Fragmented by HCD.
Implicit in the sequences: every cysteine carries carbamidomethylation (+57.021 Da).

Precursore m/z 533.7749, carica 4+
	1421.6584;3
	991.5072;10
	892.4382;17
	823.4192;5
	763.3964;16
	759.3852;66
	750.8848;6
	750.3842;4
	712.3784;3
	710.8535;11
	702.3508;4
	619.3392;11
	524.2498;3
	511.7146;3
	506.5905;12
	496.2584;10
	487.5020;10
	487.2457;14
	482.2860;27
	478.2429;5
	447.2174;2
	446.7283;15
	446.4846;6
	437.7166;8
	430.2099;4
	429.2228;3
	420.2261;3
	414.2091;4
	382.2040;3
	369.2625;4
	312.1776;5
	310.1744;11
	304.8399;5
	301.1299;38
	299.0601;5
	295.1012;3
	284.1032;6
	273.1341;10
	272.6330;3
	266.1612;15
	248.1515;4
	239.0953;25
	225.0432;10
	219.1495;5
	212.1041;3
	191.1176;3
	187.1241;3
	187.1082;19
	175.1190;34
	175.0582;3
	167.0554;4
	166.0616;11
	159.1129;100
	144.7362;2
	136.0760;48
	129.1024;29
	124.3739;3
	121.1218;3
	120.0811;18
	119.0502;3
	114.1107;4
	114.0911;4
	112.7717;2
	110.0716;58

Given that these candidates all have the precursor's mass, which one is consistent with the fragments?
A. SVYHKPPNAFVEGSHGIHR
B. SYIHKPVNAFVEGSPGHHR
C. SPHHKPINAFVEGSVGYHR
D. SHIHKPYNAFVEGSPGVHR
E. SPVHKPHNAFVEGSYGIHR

(A)
Number of matched b and y ions: 16 for A, 2 for B, 2 for C, 3 for D and 3 for E.

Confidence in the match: 0.99
Interpreted peaks: H immonium 110.0716 | F immonium 120.0811 | Y immonium 136.0760 | a(2) 159.1129 | y(1) 175.1190 | b(2) 187.1082 | internal PN 212.1041 | internal HK 266.1612 | internal YH-CO 273.1341 | internal YH 301.1299 | y(5)^2+ 310.1744 | y(2) 312.1776 | y(7)^2+ 382.2040 | internal YHK 429.2228 | internal PNAF 430.2099 | y(8)-H2O^2+ 437.7166 | y(16)^4+ 446.4846 | y(8)^2+ 446.7283 | y(4) 482.2860 | y(9)-H2O^2+ 487.2457 | y(9)^2+ 496.2584 | y(14)^3+ 506.5905 | y(5) 619.3392 | y(13)-NH3^2+ 702.3508 | y(13)^2+ 710.8535 | b(6) 712.3784 | y(14)-H2O^2+ 750.3842 | y(14)-H2O^2+ isotope 750.8848 | y(14)^2+ 759.3852 | y(7) 763.3964 | y(8) 892.4382 | y(9) 991.5072